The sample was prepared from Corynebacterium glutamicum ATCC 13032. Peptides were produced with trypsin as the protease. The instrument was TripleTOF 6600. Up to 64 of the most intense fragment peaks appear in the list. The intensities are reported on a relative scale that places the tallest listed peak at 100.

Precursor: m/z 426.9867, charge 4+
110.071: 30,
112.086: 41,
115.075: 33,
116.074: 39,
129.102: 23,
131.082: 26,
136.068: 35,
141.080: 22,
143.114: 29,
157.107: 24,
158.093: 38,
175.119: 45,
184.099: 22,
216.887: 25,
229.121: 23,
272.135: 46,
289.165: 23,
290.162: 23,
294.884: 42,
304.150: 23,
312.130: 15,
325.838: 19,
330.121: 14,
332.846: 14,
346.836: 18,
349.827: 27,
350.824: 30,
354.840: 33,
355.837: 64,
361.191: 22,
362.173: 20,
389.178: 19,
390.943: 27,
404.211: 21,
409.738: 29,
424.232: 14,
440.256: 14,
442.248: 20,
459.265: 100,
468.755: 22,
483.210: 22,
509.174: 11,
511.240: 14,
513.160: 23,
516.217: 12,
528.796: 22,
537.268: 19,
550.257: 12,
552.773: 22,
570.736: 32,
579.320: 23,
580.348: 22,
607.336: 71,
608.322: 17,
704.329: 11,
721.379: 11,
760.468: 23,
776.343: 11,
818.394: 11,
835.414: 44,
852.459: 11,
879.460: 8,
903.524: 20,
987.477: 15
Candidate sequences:
1) LAREHNNANLIGIGGR: probable, 90%
Modified residues: none; Formula: C71H121N27O22; Theoretical neutral mass: 1703.9179 Da; Mass error: -0.1 ppm; Share of listed intensity explained: 31%; Bonds covered: 6 of 15; Protein match: Ribose-5-phosphate isomerase B (Cgl2423, Q8NMZ0); Residues: 95-110; Species: Corynebacterium glutamicum; Neutral mass: 1703.918 Da
Fragment matches:
459.265 y5+
607.336 b5+
272.135 y3-NH3+
175.119 y1+
835.414 b7+
112.086 imm R-NH3
158.093 y1-NH3+
110.071 imm H
289.165 y3+
361.191 b6++
442.248 y5-NH3+
721.379 b6+
818.394 b7-NH3+